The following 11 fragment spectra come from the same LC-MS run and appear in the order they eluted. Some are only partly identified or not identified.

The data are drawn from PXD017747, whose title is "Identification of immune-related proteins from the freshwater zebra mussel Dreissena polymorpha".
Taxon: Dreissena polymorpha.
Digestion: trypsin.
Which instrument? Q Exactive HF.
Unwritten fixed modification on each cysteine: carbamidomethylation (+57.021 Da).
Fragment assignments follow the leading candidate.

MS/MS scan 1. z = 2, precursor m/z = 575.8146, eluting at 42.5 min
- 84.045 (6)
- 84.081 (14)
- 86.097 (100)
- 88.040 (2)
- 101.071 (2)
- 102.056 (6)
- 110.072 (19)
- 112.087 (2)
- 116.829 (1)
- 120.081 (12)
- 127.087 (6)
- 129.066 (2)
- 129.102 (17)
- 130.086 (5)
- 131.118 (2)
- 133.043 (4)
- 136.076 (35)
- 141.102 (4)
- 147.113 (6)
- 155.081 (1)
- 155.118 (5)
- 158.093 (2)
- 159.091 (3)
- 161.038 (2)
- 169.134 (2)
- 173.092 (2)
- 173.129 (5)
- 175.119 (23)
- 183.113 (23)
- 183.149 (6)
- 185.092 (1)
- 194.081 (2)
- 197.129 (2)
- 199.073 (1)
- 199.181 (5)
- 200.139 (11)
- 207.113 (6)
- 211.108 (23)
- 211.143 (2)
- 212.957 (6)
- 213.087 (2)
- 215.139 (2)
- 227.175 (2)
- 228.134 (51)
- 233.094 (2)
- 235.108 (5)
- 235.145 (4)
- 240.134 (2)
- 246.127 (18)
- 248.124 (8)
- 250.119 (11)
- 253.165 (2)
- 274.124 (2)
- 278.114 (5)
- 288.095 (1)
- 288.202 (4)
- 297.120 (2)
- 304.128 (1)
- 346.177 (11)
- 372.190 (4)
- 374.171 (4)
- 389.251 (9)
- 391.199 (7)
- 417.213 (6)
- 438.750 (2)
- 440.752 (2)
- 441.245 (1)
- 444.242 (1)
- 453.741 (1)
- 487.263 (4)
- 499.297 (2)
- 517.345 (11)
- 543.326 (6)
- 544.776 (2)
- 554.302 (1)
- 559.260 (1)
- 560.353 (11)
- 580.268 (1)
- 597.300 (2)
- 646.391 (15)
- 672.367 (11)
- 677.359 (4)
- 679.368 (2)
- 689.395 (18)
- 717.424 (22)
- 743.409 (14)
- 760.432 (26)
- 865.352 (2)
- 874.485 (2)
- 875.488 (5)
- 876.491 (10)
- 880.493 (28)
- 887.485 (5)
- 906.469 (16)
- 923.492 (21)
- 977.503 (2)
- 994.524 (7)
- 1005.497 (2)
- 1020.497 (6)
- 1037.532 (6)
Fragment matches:
E-H2O immonium	84.05
L/I immonium	86.10
E immonium	102.06
R-NH3 immonium	112.09
Y immonium	136.08
y1-NH3	158.09
y1	175.12
TL-H2O internal	197.13
a2	200.14
YA-CO internal	207.11
b2-NH3	211.11
TL internal	215.14
b2	228.13
YA internal	235.11
NY-CO internal	250.12
NY internal	278.11
y2	288.20
AEK(+43.01) internal	372.19
b3-NH3	374.17
y3	389.25
b3	391.20
y7-NH3++	453.74
y4-NH3	543.33
y4	560.35
y5-NH3	672.37
y5	689.40
y6-NH3	743.41
y6	760.43
y7-NH3	906.47
y7	923.49
y8	1037.53
Possible identities: {"LNYAEK(+43.01)TLR": "probable, 90%"}

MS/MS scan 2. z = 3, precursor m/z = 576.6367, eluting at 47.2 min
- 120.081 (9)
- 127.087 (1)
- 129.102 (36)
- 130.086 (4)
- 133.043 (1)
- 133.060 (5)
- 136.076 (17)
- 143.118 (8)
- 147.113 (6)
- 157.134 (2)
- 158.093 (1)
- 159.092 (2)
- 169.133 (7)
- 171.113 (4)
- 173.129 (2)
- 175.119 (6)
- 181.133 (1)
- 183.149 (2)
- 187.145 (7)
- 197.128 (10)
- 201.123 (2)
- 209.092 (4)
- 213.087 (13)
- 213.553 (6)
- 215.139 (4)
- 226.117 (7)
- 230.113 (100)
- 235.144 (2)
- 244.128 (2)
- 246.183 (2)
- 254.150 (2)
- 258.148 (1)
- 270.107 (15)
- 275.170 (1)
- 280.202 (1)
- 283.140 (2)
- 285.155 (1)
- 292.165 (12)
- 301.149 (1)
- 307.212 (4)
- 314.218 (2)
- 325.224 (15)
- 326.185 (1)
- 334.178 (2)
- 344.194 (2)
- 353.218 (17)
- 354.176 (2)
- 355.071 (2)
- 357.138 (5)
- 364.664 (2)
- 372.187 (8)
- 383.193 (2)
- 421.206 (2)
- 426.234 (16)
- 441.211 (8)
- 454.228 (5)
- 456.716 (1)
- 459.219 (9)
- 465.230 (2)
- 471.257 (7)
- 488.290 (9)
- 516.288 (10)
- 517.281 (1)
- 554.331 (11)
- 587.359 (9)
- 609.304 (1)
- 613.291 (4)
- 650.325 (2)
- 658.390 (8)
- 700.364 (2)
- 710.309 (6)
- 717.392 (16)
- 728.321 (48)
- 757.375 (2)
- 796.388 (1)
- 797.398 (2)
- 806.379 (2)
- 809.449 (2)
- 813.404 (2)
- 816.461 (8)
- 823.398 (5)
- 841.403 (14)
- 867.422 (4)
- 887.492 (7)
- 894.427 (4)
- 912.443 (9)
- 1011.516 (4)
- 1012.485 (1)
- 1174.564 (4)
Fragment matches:
y1	133.06
Y immonium	136.08
AV-CO internal	143.12
PV-CO internal	169.13
AV internal	171.11
PV internal	197.13
y2-NH3	213.09
b2-H2O	226.12
y2	230.11
b2	244.13
PGD internal	270.11
b3-H2O	283.14
YK internal	292.17
b3	301.15
KPV internal	325.22
AVY internal	334.18
a4	344.19
b4-H2O	354.18
SPGD internal	357.14
b8++	364.66
b4	372.19
PGDI internal	383.19
b9++	421.21
y4	426.23
b5-H2O	441.21
PGDIA internal	454.23
b5	459.22
y5	554.33
b7	613.29
b14++	700.36
b8-H2O	710.31
y6	717.39
b8	728.32
a9	813.40
y7	816.46
b9-H2O	823.40
b9	841.40
y8	887.49
b10-H2O	894.43
b10	912.44
b11	1011.52
b12	1174.56
Possible identities: {"DKGASPGDIAVYKPVPN": "secure, 99%"}

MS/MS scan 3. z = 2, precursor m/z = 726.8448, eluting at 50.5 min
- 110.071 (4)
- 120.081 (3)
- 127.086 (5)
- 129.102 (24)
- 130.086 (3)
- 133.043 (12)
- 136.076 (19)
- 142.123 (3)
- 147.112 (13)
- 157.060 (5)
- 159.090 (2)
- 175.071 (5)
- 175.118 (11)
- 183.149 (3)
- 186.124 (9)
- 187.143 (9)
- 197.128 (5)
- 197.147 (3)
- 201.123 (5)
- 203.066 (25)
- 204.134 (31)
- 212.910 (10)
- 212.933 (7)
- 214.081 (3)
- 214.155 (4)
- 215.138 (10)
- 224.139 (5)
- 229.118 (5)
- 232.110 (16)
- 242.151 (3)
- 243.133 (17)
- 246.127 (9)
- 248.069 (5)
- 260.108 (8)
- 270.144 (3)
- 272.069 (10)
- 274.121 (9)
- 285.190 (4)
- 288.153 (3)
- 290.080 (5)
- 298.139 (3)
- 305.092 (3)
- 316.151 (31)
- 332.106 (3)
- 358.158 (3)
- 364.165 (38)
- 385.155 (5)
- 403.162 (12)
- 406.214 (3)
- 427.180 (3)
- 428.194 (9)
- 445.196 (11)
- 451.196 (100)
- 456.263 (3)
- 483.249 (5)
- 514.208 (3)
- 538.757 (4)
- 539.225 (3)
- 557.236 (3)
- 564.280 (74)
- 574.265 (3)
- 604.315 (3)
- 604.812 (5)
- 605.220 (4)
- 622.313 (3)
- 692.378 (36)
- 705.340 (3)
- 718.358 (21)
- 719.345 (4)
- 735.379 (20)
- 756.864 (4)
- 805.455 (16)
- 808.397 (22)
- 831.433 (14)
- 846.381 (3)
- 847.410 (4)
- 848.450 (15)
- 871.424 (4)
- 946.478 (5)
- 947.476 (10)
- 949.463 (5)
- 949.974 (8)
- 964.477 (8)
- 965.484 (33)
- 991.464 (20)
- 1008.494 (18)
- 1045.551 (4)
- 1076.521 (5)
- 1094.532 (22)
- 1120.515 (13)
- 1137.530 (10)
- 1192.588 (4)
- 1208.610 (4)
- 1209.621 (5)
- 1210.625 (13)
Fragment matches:
y1-H2O	129.10
y1-NH3	130.09
C(cam) immonium	133.04
y1	147.11
a2	175.07
y2-H2O	186.12
IS internal	201.12
b2	203.07
y2	204.13
IE-CO internal	215.14
DI internal	229.12
IE internal	243.13
CL-CO internal	246.13
SC internal	248.07
EC-H2O internal	272.07
CL internal	274.12
LK(+43.01) internal	285.19
a3	288.15
EC internal	290.08
b3-H2O	298.14
SCG internal	305.09
b3	316.15
DIE internal	358.16
y3	364.17
IEC-H2O internal	385.16
IEC internal	403.16
b4-H2O	427.18
b4	445.20
y4	451.20
y5	564.28
ECLK(+43.01) internal	574.27
b5	605.22
y6-NH3	718.36
y6	735.38
y7-NH3	831.43
y8-NH3	991.46
y8	1008.49
y9-NH3	1120.52
y9	1137.53
Possible identities: {"SDIECLK(+43.01)ISCGK": "probable, 90%"}

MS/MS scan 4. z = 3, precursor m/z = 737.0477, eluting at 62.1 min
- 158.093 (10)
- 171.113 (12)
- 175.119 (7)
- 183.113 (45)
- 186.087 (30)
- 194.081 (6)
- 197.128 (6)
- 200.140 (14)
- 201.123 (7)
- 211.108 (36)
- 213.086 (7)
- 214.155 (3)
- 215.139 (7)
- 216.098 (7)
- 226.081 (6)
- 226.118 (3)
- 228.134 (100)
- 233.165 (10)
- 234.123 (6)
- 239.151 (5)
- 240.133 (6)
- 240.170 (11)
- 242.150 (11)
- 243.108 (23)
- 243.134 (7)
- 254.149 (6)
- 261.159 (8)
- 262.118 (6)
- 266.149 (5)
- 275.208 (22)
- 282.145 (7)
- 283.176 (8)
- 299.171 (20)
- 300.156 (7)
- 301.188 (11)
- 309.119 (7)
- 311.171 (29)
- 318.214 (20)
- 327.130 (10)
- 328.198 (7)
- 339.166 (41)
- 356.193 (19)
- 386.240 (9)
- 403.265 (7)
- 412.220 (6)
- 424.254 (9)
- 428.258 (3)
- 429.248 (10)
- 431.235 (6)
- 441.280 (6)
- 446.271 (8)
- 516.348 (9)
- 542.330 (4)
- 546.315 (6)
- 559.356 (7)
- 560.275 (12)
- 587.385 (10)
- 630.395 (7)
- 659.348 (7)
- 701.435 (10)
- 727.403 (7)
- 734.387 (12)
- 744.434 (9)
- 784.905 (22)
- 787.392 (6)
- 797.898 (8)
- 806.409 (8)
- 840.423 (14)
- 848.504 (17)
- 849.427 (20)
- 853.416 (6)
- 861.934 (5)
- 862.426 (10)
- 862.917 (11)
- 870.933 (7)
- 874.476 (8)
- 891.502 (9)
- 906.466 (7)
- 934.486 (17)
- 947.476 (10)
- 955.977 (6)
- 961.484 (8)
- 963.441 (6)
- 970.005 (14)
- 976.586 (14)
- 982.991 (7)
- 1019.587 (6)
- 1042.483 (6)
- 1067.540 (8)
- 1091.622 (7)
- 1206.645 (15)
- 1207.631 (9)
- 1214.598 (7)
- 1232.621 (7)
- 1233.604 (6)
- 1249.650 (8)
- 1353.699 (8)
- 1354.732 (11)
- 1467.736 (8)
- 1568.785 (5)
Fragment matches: -
Possible identities: not identified

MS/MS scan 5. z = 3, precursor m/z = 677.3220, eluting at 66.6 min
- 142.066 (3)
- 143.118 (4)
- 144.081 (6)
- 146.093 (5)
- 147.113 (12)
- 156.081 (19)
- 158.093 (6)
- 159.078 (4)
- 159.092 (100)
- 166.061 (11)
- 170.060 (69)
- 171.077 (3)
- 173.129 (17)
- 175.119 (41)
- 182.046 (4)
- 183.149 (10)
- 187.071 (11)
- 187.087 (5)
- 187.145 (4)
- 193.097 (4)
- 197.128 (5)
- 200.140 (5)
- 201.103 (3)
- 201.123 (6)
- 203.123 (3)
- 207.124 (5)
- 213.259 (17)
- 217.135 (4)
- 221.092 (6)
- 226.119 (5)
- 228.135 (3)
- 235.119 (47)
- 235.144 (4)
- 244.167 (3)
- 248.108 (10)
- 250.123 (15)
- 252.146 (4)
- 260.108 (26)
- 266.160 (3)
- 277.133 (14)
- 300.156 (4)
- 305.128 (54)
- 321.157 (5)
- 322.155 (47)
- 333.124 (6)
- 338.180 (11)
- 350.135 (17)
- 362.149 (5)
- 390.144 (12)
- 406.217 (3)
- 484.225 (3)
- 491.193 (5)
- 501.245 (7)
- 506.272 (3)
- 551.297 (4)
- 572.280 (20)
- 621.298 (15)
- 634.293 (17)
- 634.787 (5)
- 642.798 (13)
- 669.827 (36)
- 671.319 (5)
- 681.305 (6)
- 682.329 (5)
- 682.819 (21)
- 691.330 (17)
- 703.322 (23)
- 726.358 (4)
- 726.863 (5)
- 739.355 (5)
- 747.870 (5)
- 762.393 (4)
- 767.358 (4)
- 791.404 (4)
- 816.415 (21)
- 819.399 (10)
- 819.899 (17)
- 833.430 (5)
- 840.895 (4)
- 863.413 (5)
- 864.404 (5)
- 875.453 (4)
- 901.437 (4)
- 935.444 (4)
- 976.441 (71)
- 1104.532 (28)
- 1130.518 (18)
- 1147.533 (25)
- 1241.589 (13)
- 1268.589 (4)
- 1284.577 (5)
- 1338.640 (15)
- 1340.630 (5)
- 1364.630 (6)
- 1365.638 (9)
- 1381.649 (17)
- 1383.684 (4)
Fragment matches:
y1-NH3	158.09
GE-CO internal	159.08
W immonium	159.09
y1	175.12
GE internal	187.07
YG-CO internal	193.10
PH-CO internal	207.12
YG internal	221.09
PH internal	235.12
GEL internal	300.16
y2-NH3	321.16
a2	322.16
y2	338.18
YGE internal	350.14
PHK(+43.01) internal	406.22
y3-NH3	484.23
y3	501.25
y4	572.28
y9-NH3++	634.29
y9++	642.80
precursor-H2O+++	671.32
y10-NH3++	682.82
y10++	691.33
y5	703.32
y11-NH3++	739.36
y11++	747.87
y6	816.42
y13++	840.90
y7	976.44
y8-NH3	1130.52
y8	1147.53
y9	1284.58
y10-NH3	1364.63
y10-NH3 isotope	1365.64
y10	1381.65
Possible identities: {"WYGELPHK(+43.01)CLMAYYR": "favoured, 75%", "anything else": "outside chance, 25%"}

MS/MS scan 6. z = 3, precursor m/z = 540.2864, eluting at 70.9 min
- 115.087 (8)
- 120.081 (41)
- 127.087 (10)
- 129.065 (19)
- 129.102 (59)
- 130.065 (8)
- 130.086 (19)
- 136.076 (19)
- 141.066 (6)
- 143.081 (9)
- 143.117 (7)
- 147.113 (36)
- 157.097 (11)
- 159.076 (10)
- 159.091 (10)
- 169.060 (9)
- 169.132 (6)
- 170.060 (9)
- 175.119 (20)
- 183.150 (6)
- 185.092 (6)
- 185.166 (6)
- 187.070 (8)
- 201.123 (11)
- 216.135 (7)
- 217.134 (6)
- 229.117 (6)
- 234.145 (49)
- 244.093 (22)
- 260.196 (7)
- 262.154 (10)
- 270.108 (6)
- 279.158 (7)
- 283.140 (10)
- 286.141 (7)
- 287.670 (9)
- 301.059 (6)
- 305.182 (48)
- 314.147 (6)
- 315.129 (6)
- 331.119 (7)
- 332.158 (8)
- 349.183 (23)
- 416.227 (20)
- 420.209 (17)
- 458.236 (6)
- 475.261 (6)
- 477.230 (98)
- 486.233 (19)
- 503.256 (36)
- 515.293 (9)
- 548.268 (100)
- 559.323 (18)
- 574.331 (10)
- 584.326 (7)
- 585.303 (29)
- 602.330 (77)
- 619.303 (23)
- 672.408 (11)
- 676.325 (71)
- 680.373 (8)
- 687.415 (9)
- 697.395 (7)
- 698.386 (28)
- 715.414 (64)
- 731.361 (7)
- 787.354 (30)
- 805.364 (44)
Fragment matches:
AA-CO internal	115.09
F immonium	120.08
GA internal	129.07
y1-H2O	129.10
y1-NH3	130.09
AS-H2O internal	141.07
AA internal	143.08
y1	147.11
a2	157.10
AS internal	159.08
EG-H2O internal	169.06
b2	185.09
EG internal	187.07
VE-CO internal	201.12
y2-H2O	216.14
VE internal	229.12
y2	234.15
AGD internal	244.09
VEG internal	286.14
y3	305.18
b3-H2O	314.15
AAGD internal	315.13
b3	332.16
PFK(+43.01) internal	416.23
y4	420.21
y5	477.23
b4-NH3	486.23
b4	503.26
y6	548.27
a5	574.33
b5-NH3	585.30
b5	602.33
y7	619.30
y8	676.33
a6	687.42
b6-NH3	698.39
b6	715.41
y9-H2O	787.35
y9	805.36
Possible identities: {"SPFK(+43.01)VLVEGAAGDASK": "probable, 85%", "anything else": "outside chance, 15%"}

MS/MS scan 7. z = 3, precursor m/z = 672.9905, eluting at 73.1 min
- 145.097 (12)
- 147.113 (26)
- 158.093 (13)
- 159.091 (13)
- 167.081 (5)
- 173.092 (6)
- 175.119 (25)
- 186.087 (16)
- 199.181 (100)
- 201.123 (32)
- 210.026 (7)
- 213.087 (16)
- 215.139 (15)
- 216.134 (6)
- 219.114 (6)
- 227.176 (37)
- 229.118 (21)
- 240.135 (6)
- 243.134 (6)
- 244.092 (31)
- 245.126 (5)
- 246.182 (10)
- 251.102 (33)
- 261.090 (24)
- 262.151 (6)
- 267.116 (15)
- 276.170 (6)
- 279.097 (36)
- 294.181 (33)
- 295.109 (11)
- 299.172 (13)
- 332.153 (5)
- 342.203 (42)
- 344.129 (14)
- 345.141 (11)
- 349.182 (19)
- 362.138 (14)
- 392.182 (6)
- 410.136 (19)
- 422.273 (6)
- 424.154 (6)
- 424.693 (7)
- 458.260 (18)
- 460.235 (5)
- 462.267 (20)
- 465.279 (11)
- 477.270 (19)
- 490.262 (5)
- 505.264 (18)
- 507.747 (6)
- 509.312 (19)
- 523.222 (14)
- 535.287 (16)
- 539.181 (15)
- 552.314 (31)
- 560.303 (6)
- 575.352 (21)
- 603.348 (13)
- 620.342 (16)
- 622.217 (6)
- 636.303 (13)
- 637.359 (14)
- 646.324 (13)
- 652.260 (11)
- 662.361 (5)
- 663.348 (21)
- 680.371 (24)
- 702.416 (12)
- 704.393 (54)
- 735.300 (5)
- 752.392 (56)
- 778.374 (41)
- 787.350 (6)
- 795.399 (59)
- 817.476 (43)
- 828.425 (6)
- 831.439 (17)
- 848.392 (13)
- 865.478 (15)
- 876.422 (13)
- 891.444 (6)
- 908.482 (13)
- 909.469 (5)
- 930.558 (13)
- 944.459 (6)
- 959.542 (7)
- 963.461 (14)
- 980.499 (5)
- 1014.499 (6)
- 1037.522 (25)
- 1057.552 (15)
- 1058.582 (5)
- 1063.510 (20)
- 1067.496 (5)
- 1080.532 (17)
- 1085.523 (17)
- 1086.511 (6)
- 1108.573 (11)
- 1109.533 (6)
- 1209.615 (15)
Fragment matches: -
Possible identities: no peptide assigned

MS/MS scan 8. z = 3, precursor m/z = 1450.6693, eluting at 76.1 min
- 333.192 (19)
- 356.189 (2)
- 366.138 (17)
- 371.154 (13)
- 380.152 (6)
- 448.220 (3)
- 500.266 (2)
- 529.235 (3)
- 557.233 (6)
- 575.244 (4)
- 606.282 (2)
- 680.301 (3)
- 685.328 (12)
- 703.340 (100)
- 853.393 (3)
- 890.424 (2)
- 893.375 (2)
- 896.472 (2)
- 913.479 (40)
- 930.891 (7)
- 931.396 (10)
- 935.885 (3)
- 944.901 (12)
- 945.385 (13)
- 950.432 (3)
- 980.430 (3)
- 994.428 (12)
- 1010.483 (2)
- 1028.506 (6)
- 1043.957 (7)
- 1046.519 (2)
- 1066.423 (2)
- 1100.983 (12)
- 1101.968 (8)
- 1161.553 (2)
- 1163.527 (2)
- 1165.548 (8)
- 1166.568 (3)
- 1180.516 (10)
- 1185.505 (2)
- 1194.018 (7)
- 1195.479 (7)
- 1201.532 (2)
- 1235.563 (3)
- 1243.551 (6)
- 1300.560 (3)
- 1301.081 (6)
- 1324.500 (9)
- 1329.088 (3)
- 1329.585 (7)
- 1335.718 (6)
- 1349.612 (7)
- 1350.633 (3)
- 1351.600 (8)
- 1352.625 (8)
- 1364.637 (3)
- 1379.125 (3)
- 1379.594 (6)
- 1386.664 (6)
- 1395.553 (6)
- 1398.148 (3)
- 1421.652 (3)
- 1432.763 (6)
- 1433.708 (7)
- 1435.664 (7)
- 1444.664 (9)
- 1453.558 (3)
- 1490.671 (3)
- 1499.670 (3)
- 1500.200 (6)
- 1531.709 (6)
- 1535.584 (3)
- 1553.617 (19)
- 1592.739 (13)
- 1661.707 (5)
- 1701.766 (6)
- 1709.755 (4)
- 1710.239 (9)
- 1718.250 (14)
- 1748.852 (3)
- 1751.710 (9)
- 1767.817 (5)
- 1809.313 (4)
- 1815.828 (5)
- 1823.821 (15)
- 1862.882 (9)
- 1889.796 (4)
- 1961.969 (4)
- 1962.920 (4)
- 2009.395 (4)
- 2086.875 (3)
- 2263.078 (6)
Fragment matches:
y2	333.19
PGTD internal	371.15
y3	448.22
PGTDW internal	557.23
y5	606.28
y6-H2O	685.33
y6	703.34
y8	913.48
b16-H2O++	935.89
b16++	944.90
b17++	994.43
y9-H2O	1010.48
y9	1028.51
b18++	1043.96
b8	1066.42
b19++	1100.98
y10	1165.55
b20-NH3++	1185.51
b20++	1194.02
b9	1195.48
b21++	1243.55
b22++	1301.08
b10	1324.50
b23++	1329.59
b24++	1379.13
b11	1395.55
b25++	1435.66
precursor-NH3+++	1444.66
b26-H2O++	1490.67
b26++	1499.67
b13-H2O	1535.58
b13	1553.62
y14	1592.74
b30-H2O++	1709.76
b30-NH3++	1710.24
y16	1748.85
b15	1751.71
b32++	1823.82
y18	1962.92
b18	2086.88
y20	2263.08
Possible identities: {"MEQNYDREEEAGTPTHVVNWVN(+0.98)GVLQGEHDPIPGTDWK as its M+1 isotope": "probable, 85%", "anything else": "outside chance, 15%"}

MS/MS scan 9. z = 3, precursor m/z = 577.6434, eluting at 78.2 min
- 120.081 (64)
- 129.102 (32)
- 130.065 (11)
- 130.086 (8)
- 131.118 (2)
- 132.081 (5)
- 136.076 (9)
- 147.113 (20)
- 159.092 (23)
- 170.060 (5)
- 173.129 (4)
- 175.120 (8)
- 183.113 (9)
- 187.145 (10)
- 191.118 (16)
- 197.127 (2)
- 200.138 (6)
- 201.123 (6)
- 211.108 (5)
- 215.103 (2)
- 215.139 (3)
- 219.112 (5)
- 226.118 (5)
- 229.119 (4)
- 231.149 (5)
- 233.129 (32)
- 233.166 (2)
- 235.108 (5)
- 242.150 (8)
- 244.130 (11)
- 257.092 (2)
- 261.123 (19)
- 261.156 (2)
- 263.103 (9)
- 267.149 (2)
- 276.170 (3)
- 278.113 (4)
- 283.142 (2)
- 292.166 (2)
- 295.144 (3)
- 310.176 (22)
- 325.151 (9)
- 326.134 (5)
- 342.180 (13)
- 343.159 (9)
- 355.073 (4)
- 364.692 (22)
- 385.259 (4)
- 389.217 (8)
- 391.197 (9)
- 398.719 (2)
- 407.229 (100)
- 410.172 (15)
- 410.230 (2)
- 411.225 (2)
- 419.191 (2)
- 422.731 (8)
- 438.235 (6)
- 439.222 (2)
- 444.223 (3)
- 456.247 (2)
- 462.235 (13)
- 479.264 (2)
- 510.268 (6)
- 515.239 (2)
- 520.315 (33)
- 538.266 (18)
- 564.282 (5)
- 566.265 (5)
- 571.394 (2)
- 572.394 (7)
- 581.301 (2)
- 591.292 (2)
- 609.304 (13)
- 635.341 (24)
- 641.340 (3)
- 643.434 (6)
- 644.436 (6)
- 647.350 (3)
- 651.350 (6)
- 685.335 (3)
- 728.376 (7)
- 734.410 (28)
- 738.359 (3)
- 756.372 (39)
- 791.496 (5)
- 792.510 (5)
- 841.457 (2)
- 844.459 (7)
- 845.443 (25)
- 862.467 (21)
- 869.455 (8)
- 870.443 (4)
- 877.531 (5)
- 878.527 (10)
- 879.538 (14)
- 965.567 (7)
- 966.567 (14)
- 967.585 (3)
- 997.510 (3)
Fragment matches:
F immonium	120.08
y1-H2O	129.10
y1-NH3	130.09
Y immonium	136.08
y1	147.11
a2	187.15
b2-H2O	197.13
b2	215.14
y2-H2O	292.17
y2	310.18
QVD internal	343.16
y3-H2O	389.22
y3	407.23
y7-H2O++	422.73
QVDL internal	456.25
y4	520.32
y5	635.34
y6	734.41
a7	841.46
y7-H2O	844.46
y7-NH3	845.44
y7	862.47
b7	869.46
b8	997.51
Possible identities: {"TLKELFVQVDLPYK + a potassium ion in place of a proton (+37.956 Da) (site open)": "probable, 90%"}

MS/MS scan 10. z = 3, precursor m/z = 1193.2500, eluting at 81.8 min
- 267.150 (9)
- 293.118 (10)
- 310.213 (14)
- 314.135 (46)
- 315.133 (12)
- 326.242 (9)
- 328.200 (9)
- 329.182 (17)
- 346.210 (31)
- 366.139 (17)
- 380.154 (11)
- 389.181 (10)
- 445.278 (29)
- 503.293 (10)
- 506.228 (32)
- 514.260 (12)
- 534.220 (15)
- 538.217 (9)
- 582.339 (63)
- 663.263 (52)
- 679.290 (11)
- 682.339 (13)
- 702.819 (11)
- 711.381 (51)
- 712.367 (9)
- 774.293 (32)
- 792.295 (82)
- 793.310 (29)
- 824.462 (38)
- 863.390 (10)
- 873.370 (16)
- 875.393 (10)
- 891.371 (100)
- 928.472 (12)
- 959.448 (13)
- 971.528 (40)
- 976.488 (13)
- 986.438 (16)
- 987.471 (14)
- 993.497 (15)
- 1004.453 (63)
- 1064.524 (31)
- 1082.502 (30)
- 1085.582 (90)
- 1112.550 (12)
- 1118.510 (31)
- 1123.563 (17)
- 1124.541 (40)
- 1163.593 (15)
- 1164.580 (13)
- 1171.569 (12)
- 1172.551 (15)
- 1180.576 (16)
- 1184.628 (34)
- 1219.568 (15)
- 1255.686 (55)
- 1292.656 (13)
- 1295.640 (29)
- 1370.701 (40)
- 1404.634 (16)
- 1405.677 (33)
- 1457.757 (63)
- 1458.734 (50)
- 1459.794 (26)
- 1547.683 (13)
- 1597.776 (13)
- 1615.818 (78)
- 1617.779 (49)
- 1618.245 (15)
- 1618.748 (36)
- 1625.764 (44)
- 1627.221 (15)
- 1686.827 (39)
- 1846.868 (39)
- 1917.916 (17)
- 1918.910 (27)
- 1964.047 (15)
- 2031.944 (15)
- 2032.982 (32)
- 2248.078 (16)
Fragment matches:
PDT internal	314.14
b3	326.24
y3-H2O	328.20
y3-NH3	329.18
y3	346.21
y4	445.28
PDTGY internal	534.22
y5	582.34
PDTGYE internal	663.26
y6	711.38
y7	824.46
y18++	959.45
y8	971.53
y9	1085.58
y22-H2O++	1171.57
y22++	1180.58
y10	1184.63
y11	1255.69
y12	1370.70
y13	1457.76
y15-H2O	1597.78
y15	1615.82
y30++	1625.76
y16	1686.83
y17	1846.87
y18	1917.92
y18 isotope	1918.91
y19	2031.94
Possible identities: {"VLIPDTGYEEVLNTNACAGTSDAVNFLEHVQAK as its M+2 isotope": "secure, 98%"}

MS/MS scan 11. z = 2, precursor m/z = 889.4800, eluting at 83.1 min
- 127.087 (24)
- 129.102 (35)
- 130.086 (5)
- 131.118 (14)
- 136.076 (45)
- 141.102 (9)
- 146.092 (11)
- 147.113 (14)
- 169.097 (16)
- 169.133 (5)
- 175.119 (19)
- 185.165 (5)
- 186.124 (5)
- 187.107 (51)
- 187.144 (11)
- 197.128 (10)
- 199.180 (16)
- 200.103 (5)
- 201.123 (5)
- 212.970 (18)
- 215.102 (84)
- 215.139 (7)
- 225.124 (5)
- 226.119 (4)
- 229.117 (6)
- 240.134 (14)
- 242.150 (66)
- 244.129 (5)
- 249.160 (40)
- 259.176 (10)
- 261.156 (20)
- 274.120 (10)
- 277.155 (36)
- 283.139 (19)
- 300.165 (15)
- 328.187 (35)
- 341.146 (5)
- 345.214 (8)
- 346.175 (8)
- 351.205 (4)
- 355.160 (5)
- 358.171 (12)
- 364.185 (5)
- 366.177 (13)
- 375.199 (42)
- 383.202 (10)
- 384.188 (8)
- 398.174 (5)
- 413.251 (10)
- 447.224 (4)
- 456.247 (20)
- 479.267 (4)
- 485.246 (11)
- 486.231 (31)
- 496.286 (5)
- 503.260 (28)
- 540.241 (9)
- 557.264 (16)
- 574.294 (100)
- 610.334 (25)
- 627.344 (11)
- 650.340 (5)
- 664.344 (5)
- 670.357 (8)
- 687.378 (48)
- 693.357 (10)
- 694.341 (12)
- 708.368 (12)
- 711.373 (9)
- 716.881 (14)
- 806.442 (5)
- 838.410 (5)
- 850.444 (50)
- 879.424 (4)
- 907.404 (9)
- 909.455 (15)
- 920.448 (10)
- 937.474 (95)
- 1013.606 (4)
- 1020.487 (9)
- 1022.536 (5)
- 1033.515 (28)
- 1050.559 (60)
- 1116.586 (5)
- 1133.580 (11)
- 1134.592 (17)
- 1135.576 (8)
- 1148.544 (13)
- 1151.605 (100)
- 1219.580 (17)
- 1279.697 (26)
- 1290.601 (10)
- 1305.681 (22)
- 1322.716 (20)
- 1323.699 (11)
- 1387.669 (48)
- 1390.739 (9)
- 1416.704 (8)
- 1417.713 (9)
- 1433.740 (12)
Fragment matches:
y1-H2O	129.10
y1-NH3	130.09
Y immonium	136.08
y1	147.11
a2	187.11
TL-CO internal	187.14
TL-H2O internal	197.13
AQ internal	200.10
LS internal	201.12
b2	215.10
TL internal	215.14
IQ internal	242.15
y2-NH3	244.13
YI-CO internal	249.16
y2	261.16
YI internal	277.16
QK(+43.01) internal	300.17
b3	328.19
LSY-H2O internal	346.18
y3-NH3	358.17
LSY internal	364.19
y3	375.20
IQK(+43.01) internal	413.25
b4	456.25
y4-H2O	485.25
y4-NH3	486.23
y4	503.26
y5-NH3	557.26
y5	574.29
b5	627.34
y6-NH3	670.36
y6	687.38
b6-NH3	711.37
y12-H2O++	716.88
y7	850.44
y8-NH3	920.45
y8	937.47
y9	1050.56
y10	1151.61
y11-NH3	1305.68
y11	1322.72
y12-NH3	1433.74
Possible identities: {"DVIQK(+43.01)TLSYIAQNNK": "probable, 90%"}